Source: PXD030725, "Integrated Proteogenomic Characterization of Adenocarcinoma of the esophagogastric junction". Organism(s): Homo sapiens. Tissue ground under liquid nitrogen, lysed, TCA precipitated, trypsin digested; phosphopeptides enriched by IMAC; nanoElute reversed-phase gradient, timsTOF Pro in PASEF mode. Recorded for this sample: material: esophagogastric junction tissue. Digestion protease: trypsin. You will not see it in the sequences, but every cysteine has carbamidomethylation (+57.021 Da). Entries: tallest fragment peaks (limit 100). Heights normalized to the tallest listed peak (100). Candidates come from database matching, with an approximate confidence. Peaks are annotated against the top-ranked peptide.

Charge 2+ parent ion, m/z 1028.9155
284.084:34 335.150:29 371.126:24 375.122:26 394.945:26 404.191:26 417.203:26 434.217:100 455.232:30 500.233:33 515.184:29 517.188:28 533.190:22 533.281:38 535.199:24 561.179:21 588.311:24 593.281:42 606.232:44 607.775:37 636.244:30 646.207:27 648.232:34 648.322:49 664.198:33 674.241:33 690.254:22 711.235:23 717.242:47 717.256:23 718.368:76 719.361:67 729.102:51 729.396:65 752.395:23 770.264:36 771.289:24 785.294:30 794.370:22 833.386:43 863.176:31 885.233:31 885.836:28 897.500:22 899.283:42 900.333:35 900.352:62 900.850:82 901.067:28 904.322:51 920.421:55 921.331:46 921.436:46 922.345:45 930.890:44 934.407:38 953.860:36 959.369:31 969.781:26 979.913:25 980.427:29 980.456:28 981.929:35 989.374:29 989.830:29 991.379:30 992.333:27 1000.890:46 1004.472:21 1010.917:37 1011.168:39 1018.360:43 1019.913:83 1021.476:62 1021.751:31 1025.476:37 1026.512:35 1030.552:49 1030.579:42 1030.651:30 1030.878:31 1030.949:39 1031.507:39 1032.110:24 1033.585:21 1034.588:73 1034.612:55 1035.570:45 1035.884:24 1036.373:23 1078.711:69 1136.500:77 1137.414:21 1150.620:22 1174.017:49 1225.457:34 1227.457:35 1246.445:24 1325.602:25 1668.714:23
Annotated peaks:
m/z 335.15: y2 +CR
m/z 434.22: y3 +V
m/z 533.28: y4 +V
m/z 718.37: y6 +AN
m/z 833.39: y7 +D
m/z 920.42: y8 +S
m/z 1021.48: y9 +T
m/z 1136.50: y10 +D
m/z 900.35: y15++
m/z 648.23: b6
m/z 921.33: b8 +SW
m/z 1036.37: b9 +D
m/z 1137.41: b10 +T
m/z 515.18: b5-H2O
m/z 717.26: b7-H2O
m/z 1018.36: b9-H2O
m/z 1019.91: prec-H2O++
m/z 900.85: y15++ isotope
First choice: GTVCDDSWDTSDANVVCR
ID confidence: confident, 99%
Elemental formula: C81H125N25O34S2; Calculated mass: 2055.8262 Da; Mass error: -4.7 ppm; Intensity explained: 25%; Protein: Scavenger receptor cysteine-rich domain-containing protein DMBT1 (DMBT1, Q9UGM3); Neutral mass: 2055.816 Da